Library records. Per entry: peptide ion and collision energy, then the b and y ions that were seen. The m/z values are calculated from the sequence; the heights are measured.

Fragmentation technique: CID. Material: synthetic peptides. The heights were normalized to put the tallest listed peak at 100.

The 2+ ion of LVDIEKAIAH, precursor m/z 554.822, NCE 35
156.077:4% (y1)
213.160:14% (b2)
227.114:15% (y2)
270.169:1% (y5++)
328.187:29% (b3)
334.690:1% (y6++)
340.198:6% (y3)
385.226:1% (b7++)
391.232:9% (y7++)
411.235:14% (y4)
441.271:6% (b4)
448.745:100% (y8++)
477.287:1% (b9++)
498.280:27% (y9++)
539.330:26% (y5)
570.313:6% (b5)
668.373:41% (y6)
698.408:2% (b6)
769.445:10% (b7)
781.457:20% (y7)
882.529:18% (b8)
896.484:73% (y8)
953.567:43% (b9)
995.552:2% (y9)

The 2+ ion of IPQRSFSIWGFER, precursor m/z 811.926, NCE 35
304.162:6% (y2)
339.203:3% (b3)
365.206:15% (b6++)
404.211:1% (y6++)
447.727:2% (y7++)
451.230:7% (y3)
465.264:2% (b8++)
495.304:14% (b4)
508.251:25% (y4)
521.261:3% (y8++)
558.303:3% (b9++)
564.777:1% (y9++)
582.336:10% (b5)
586.814:8% (b10++)
642.828:37% (y10++)
660.348:8% (b11++)
694.331:47% (y5)
706.857:17% (y11++)
724.870:9% (b12++)
729.404:20% (b6)
755.383:49% (y12++)
807.415:3% (y6)
816.436:10% (b7)
894.447:35% (y7)
929.520:37% (b8)
1041.515:38% (y8)
1115.600:35% (b9)
1128.547:100% (y9)
1172.621:17% (b10)
1284.648:8% (y10)
1319.690:17% (b11)
1412.707:1% (y11)
1448.732:71% (b12)
1509.760:1% (y12)

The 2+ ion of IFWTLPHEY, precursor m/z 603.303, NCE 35
182.081:1% (y1)
261.160:30% (b2)
273.121:1% (y4++)
311.124:1% (y2)
380.187:1% (y6++)
447.239:13% (b3)
448.183:7% (y3)
448.245:7% (b7++)
473.227:29% (y7++)
512.766:2% (b8++)
545.235:84% (y4)
546.761:22% (y8++)
548.287:18% (b4)
658.320:26% (y5)
661.371:26% (b5)
758.424:3% (b6)
759.367:38% (y6)
895.482:2% (b7)
945.446:100% (y7)
1024.525:1% (b8)
1092.515:4% (y8)

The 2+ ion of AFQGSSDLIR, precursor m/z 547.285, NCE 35
175.119:6% (y1)
219.113:14% (b2)
288.203:7% (y2)
302.177:1% (y5++)
345.693:1% (y6++)
347.171:17% (b3)
374.203:1% (y7++)
401.287:5% (y3)
404.193:8% (b4)
438.233:99% (y8++)
491.225:5% (b5)
511.767:10% (y9++)
516.314:11% (y4)
578.257:2% (b6)
603.346:16% (y5)
690.378:18% (y6)
693.284:2% (b7)
747.400:100% (y7)
806.368:4% (b8)
875.458:30% (y8)
919.452:10% (b9)
1022.527:1% (y9)

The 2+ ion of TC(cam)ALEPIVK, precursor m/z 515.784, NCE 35
147.113:1% (y1)
246.181:1% (y2)
262.086:30% (b2)
293.184:1% (y5++)
333.123:17% (b3)
349.726:1% (y6++)
359.265:1% (y3)
385.245:1% (y7++)
446.207:8% (b4)
456.318:18% (y4)
465.260:13% (y8++)
575.249:6% (b5)
585.361:20% (y5)
672.302:1% (b6)
698.445:36% (y6)
769.482:100% (y7)
785.386:2% (b7)
884.455:6% (b8)
929.512:1% (y8)

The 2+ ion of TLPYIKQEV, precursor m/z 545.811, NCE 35
215.139:5% (b2)
247.129:1% (y2)
308.687:1% (y5++)
312.192:1% (b3)
375.187:1% (y3)
390.219:1% (y6++)
438.745:100% (y7++)
475.255:1% (b4)
487.271:3% (b8++)
495.287:1% (y8++)
503.282:1% (y4)
588.339:1% (b5)
616.366:1% (y5)
716.434:1% (b6)
779.430:1% (y6)
844.493:1% (b7)
876.483:20% (y7)
973.535:1% (b8)

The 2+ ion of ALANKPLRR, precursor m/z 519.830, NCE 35
175.119:79% (y1)
185.128:26% (b2)
256.166:14% (b3)
271.182:7% (y4++)
298.182:5% (b6++)
331.220:8% (y2)
335.230:23% (y5++)
370.208:13% (b4)
392.251:28% (y6++)
427.770:61% (y7++)
432.774:14% (b8++)
444.304:8% (y3)
484.312:33% (y8++)
498.303:48% (b5)
541.357:61% (y4)
595.356:6% (b6)
669.452:11% (y5)
708.440:6% (b7)
783.495:7% (y6)
854.532:6% (y7)
864.541:100% (b8)
967.616:1% (y8)

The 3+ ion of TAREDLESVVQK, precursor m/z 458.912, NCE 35
147.113:4% (y1)
173.092:3% (b2)
229.622:2% (b4++)
237.158:2% (y4++)
275.171:9% (y2)
280.674:13% (y5++)
287.135:6% (b5++)
343.677:27% (b6++)
345.195:7% (y6++)
374.240:51% (y3)
401.737:4% (y7++)
408.198:49% (b7++)
451.714:12% (b8++)
458.236:1% (b4)
459.251:1% (y8++)
473.308:19% (y4)
501.249:12% (b9++)
523.772:1% (y9++)
550.783:9% (b10++)
560.340:100% (y5)
573.263:17% (b5)
601.822:15% (y10++)
614.812:10% (b11++)
637.341:3% (y11++)
686.347:25% (b6)
689.383:35% (y6)
802.467:1% (y7)
815.389:12% (b7)
902.421:3% (b8)
1001.490:2% (b9)
1100.558:1% (b10)

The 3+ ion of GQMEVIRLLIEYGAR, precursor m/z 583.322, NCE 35
175.119:2% (y1)
186.087:4% (b2)
246.156:3% (y2)
298.145:2% (y5++)
303.178:20% (y3)
317.128:2% (b3)
354.687:13% (y6++)
407.716:5% (b7++)
411.229:1% (y7++)
446.170:4% (b4)
464.258:18% (b8++)
466.241:33% (y4)
467.771:6% (y8++)
520.800:100% (b9++)
545.822:12% (y9++)
577.342:7% (b10++)
595.283:42% (y5)
602.364:14% (y10++)
641.863:33% (b11++)
651.898:11% (y11++)
658.323:3% (b6)
708.367:65% (y6)
716.420:23% (y12++)
723.395:33% (b12++)
751.905:14% (b13++)
781.940:61% (y13++)
787.424:3% (b14++)
814.424:2% (b7)
821.452:3% (y7)
927.508:7% (b8)
934.536:3% (y8)
1040.592:14% (b9)
1153.676:1% (b10)
1282.719:1% (b11)

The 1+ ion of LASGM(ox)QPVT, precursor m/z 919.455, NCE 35
272.160:1% (b3)
316.187:4% (y3)
329.182:1% (b4)
444.245:9% (y4)
476.217:4% (b5)
591.281:3% (y5)
604.276:58% (b6)
648.302:4% (y6)
701.329:4% (b7)
735.334:32% (y7)
800.397:100% (b8)
806.371:2% (y8)

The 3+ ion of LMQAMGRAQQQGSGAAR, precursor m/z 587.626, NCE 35
175.119:1% (y1)
231.127:1% (y5++)
245.132:8% (b2)
246.156:3% (y2)
259.638:1% (y6++)
317.193:1% (y3)
323.667:1% (y7++)
373.190:10% (b3)
374.215:8% (y4)
387.696:3% (y8++)
394.699:1% (b7++)
430.217:1% (b8++)
444.228:8% (b4)
451.726:4% (y9++)
461.247:6% (y5)
487.244:3% (y10++)
494.247:17% (b9++)
518.268:23% (y6)
558.276:14% (b10++)
565.295:6% (y11++)
575.268:16% (b5)
593.805:18% (y12++)
622.305:17% (b11++)
632.289:1% (b6)
646.327:10% (y7)
650.816:8% (b12++)
659.326:25% (y13++)
694.844:45% (y14++)
722.843:2% (b14++)
758.874:100% (y15++)
774.385:8% (y8)
788.391:3% (b7)
793.880:1% (b16++)
824.394:5% (y16++)
859.428:2% (b8)
902.444:1% (y9)
973.481:1% (y10)
987.486:3% (b9)
1115.545:1% (b10)
1186.604:1% (y12)
1243.603:1% (b11)

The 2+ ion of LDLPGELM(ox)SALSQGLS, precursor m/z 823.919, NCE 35
276.155:3% (y3)
342.202:23% (b3)
404.214:7% (y4)
439.255:2% (b4)
491.246:47% (y5)
496.277:2% (b5)
604.330:48% (y6)
625.319:30% (b6)
675.367:9% (y7)
738.403:22% (b7)
762.399:66% (y8)
885.439:40% (b8)
909.435:27% (y9)
972.471:9% (b9)
1022.519:37% (y10)
1043.508:68% (b10)
1151.561:5% (y11)
1156.592:100% (b11)
1208.583:2% (y12)
1243.624:12% (b12)
1305.635:69% (y13)
1371.682:19% (b13)
1418.720:1% (y14)
1428.704:21% (b14)
1533.746:1% (y15)
1541.788:1% (b15)